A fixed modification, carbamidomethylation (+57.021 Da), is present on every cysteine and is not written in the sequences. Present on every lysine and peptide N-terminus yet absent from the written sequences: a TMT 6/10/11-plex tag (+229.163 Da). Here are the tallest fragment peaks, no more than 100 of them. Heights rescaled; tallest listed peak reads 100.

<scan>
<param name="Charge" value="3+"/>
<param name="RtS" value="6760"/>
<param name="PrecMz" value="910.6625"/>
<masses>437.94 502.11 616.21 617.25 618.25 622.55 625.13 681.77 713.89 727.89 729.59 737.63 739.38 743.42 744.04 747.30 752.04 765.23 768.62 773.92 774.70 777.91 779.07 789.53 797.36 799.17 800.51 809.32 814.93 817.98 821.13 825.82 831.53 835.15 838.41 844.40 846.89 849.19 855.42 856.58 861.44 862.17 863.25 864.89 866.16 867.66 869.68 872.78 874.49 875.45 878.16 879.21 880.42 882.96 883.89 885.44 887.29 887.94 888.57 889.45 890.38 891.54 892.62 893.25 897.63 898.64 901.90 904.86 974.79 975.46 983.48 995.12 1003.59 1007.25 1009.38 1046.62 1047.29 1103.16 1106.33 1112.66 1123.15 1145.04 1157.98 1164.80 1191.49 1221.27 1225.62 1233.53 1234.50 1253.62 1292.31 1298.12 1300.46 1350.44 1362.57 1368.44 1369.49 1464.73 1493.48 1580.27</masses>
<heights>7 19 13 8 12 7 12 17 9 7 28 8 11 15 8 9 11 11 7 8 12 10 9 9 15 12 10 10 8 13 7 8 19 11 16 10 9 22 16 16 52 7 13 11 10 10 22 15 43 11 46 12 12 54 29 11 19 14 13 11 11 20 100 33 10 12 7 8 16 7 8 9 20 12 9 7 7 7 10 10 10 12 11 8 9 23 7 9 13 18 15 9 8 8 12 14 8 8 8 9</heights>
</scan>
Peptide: SVAEEEEDDEDDEDEEEDEDE (prob. 90%)
Elemental formula: C102[13C]4H153N22[15N]O61; Monoisotopic mass: 2728.9682 Da; Share of listed intensity explained: 21%; Bonds covered: 10 of 20; Taxon: Rattus norvegicus; Specificity: one end was not made by the enzyme; Residues the ladder does not order: S1-E6, D12-E13, D14-E15, D18-E19
What each peak is: 765.23 y6; 1009.38 y8; 1253.62 y10; 1368.44 y11; 874.49 b6; 437.94 b6²⁺; 1003.59 b7; 1233.53 b9; 1362.57 b10; 739.38 b11²⁺; 861.44 b13²⁺; 983.48 b15²⁺; 1112.66 b17²⁺; 1234.50 b19²⁺; 1292.31 b20²⁺; 747.30 y6-H2O; 1350.44 y11-H2O; 1225.62 b19-H2O²⁺; 904.86 precursor-H2O³⁺; 875.45 b6 13C; 1369.49 y11 13C

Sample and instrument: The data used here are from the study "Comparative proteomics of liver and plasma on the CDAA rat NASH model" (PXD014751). The material is from Rattus norvegicus. Experimental condition: strain: Han Wistar (RjHan:WI); time: 12 weeks on diet; diet: CDAA and CSAA animals mixed in one TMT plex. The peptides come from proteins digested with trypsin. MS instrument: Orbitrap Fusion Lumos | fragmentation: CID. The fragment scans are low resolution (about ±0.5 m/z).